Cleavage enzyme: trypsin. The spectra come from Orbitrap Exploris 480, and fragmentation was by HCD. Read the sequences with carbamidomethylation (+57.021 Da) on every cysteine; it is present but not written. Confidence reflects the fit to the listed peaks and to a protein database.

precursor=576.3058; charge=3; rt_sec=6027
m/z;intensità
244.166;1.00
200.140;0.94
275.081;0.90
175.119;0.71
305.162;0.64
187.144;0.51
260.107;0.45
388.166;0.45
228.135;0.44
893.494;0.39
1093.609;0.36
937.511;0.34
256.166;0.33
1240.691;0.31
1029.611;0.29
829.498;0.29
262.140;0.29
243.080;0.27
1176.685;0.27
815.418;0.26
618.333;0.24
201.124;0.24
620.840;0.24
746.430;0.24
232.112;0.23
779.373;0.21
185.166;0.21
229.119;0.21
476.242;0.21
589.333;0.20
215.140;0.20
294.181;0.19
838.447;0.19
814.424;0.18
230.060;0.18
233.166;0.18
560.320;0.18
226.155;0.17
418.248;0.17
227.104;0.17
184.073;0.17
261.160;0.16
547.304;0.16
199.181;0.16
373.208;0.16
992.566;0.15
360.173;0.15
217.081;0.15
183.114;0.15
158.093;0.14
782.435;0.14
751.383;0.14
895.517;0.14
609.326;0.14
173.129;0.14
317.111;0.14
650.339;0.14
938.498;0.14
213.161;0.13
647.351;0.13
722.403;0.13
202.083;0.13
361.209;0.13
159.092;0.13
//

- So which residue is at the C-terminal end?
  Lysine, symbol K.

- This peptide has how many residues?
  Length: 14 residues.

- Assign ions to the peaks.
  y2 +PK 244.166, y5 +NM(ox)L 618.333, y6 +K 746.430, y7 +F 893.494, y8 +V 992.566, y9 +T 1093.609, y9^2 547.304, y10 +F 1240.691, y10^2 620.840, y13^2 +CNI 814.424, b2 +VC 260.107, y2-H2O 226.155, y7-CH4SO 829.498, y9-CH4SO 1029.611, y10-CH4SO 1176.685, a2 232.112, int(CNI) 388.166

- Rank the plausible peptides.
  VCNIFTVFKNM(ox)LPK, probability 99%

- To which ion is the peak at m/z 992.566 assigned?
  It is y8 at m/z 992.566: the last 8 residues (VFKNMLPK), charge 1+.

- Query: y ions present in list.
  y2, y5, y6, y7, y8, y9, y10 and y13.